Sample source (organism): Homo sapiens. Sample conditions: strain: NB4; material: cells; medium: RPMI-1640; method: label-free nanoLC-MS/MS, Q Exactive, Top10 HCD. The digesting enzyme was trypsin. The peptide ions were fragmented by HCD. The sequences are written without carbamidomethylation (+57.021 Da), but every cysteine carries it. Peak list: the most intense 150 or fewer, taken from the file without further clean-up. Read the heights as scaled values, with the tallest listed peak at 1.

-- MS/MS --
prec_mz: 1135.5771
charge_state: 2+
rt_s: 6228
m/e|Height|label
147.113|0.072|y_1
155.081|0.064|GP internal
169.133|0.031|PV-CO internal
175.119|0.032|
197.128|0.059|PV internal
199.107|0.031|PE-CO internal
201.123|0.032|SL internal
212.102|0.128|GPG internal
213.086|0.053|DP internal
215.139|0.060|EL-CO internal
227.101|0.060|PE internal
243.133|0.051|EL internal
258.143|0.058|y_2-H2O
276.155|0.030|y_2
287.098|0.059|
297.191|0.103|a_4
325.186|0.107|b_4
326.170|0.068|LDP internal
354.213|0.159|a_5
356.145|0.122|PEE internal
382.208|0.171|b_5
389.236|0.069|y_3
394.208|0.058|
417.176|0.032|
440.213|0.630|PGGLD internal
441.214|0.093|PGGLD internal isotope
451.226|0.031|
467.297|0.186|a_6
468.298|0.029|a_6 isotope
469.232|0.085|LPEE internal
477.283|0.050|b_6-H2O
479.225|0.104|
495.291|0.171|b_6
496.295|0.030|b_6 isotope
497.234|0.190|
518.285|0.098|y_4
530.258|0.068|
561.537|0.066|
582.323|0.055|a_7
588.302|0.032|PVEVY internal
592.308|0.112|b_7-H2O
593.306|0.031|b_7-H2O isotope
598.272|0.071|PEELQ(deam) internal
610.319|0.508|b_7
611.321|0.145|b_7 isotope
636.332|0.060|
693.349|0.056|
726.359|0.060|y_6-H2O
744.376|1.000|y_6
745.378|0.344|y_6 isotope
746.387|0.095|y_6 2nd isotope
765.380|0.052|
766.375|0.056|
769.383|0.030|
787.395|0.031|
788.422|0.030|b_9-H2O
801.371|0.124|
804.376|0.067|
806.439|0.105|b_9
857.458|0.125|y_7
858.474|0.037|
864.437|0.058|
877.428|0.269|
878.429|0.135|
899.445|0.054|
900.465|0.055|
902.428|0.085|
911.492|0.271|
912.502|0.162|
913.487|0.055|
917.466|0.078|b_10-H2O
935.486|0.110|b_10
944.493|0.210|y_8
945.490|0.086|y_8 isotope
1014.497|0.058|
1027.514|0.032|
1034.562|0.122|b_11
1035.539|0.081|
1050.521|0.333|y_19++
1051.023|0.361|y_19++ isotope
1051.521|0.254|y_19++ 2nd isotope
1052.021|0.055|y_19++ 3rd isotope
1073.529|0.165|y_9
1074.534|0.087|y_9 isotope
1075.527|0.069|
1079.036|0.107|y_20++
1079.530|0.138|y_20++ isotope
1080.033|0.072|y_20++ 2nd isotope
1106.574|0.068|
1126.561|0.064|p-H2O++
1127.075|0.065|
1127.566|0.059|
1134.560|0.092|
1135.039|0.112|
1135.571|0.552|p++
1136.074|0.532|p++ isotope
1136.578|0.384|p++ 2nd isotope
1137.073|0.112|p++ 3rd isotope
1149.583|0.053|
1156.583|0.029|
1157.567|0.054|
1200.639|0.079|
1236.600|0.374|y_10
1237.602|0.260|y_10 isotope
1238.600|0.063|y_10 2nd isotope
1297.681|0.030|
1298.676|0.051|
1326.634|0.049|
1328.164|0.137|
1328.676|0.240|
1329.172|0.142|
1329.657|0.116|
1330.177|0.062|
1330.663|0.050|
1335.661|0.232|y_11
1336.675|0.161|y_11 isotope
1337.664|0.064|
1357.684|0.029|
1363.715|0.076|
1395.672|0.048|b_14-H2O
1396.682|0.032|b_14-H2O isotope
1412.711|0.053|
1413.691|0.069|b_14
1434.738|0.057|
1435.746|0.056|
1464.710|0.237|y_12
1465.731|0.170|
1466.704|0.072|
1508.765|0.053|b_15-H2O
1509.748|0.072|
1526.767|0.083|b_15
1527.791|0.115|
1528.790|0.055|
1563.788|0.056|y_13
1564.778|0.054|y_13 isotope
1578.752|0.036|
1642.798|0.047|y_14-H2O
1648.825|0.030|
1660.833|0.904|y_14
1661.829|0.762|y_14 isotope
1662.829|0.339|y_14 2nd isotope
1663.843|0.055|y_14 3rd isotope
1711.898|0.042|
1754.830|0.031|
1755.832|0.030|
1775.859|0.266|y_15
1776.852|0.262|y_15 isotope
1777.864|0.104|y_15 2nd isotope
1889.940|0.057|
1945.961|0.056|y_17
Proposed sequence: LGPGGLDPVEVYESLPEELQ(deam)K
How sure: 99%
Calculated mass: 2269.1366 Da | Precursor mass error: +1.4 ppm | Share of listed intensity explained: 73% | Protein: Hsp90 co-chaperone Cdc37 (CDC37, Q16543) | Species: Homo sapiens